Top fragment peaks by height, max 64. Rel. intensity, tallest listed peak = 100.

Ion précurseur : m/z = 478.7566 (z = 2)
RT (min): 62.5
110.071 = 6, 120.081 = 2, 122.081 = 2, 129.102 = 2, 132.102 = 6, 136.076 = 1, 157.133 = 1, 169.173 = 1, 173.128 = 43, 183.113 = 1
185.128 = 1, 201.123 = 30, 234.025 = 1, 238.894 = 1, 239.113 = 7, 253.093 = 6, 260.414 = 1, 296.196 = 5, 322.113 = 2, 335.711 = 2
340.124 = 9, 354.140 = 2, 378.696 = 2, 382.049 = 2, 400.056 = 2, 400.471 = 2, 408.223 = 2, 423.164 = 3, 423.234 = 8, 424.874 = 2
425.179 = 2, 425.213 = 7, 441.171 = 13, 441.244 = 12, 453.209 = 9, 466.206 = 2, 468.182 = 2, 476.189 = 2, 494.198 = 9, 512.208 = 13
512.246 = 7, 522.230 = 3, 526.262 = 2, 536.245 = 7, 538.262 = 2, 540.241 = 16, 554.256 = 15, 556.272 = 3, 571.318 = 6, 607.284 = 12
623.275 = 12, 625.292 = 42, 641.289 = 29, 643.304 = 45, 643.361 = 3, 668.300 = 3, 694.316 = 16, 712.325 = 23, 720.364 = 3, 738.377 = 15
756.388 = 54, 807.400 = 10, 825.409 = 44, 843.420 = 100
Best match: ISISDHTAL
Estimated probability: 0.99
Modifications: none; Share of listed intensity explained: 69%; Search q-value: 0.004; Protein match: Trifunctional purine biosynthetic protein adenosine-3 (GART, P22102); Residues: 50-58; Order taken from the database: H6-A8
Ions assigned:
132.102,y(1) +L
441.244,y(4) +HTA
556.272,y(5) +D
643.304,y(6) +S
756.388,y(7) +I
378.696,y(7)++
843.420,y(8) +S
201.123,b(2) +IS
825.409,b(8)
185.128,y(2)-H2O
423.234,y(4)-H2O
538.262,y(5)-H2O
625.292,y(6)-H2O
738.377,y(7)-H2O
183.113,b(2)-H2O
296.196,b(3)-H2O
807.400,b(8)-H2O
173.128,a(2)
239.113,internal-HT
253.093,internal-DH
322.113,internal-SDH-H2O
340.124,internal-SDH
354.140,internal-DHT
425.179,internal-DHTA
441.171,internal-SDHT
453.209,internal-ISDH
110.071,imm H

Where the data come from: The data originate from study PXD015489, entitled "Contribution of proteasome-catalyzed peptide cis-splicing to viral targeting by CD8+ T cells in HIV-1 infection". Organism(s): Homo sapiens. Recorded for this sample: strain: CD4.221 HLA-C*03:03 transfectant; material: B cell line cells; treatment: HIV-1 NL4-3 infection; extract: HLA class I-bound peptides (W6/32 immunoprecipitation). No protease step here; the peptides were measured undigested. Measurements were performed with Orbitrap Fusion Lumos as the instrument.